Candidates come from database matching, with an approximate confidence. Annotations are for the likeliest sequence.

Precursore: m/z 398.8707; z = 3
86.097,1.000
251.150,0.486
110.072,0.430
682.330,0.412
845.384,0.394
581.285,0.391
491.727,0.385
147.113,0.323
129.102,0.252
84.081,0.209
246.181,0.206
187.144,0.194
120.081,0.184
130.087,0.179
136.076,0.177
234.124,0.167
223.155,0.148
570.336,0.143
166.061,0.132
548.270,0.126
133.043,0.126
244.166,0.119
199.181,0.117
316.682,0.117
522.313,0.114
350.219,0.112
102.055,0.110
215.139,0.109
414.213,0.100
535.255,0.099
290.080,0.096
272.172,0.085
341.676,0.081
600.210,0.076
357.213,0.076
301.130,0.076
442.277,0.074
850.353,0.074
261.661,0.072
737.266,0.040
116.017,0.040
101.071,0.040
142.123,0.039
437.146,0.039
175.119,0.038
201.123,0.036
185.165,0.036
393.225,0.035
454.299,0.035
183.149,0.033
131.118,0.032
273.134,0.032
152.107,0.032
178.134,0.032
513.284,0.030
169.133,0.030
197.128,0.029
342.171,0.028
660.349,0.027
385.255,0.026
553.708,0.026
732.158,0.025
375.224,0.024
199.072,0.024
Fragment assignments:
y1 +K	147.113
y2 +V	246.181
y3 +E	375.224
y4 +C[Carbamidomethyl]	535.255
y5 +F	682.330
y6 +Y	845.384
y7^2 +H	491.727
y8^2 +L	548.270
b3 +VLH	350.219
b4 +Y	513.284
b5 +F	660.349
y1-H2O	129.102
y1-NH3	130.087
y3-H2O	357.213
a2	185.165
internal-LH-CO	223.155
internal-LH	251.150
internal-HY-CO	273.134
internal-C[Carbamidomethyl]E	290.080
internal-HY	301.130
internal-LHY	414.213
internal-FC[Carbamidomethyl]E	437.146
internal-YFC[Carbamidomethyl]E	600.210
imm(K-NH3)	84.081
imm(L/I)	86.097
imm(E)	102.055
imm(H)	110.072
imm(F)	120.081
imm(C(cam))	133.043
imm(Y)	136.076
Peptide matches:
#1 VLHYFC[Carbamidomethyl]EVK 99%
Elemental formula: C56H83N13O14S
Theoretical neutral mass: 1193.5903 Da
Mass error: -0.0 ppm
From protein: Importin-7 (IPO7, O95373)
Position in protein: 479-487

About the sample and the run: Source organism: Homo sapiens. Conditions of this sample: run type: fraction series; strain: Hep3B; material: cells; health: hepatocellular carcinoma; method: Q Exactive, data-dependent LC-MS/MS; fraction: fraction 13. Fragmentation type: HCD.